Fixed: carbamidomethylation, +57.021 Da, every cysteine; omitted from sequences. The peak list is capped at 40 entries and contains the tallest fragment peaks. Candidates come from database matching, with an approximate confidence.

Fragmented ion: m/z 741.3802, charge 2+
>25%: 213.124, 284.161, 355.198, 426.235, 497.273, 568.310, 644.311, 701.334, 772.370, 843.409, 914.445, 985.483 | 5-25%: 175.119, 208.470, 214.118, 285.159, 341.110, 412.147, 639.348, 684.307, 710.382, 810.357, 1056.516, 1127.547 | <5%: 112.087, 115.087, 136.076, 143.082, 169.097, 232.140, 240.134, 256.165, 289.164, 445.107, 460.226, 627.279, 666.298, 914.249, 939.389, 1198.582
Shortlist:
- QLPSAAFFSETQR (fair)
Explained peaks: {"112.087": "immonium R-NH3", "175.119": "y1", "426.235": "b4", "497.273": "b5", "568.310": "b6", "914.445": "y7", "985.483": "y8", "1056.516": "y9"}

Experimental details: The sample was obtained from Felis catus. Experimental condition: material: brain tissue; health: healthy. The protein sample was treated with trypsin for digestion. Run on Q Exactive HF, fragmented with HCD.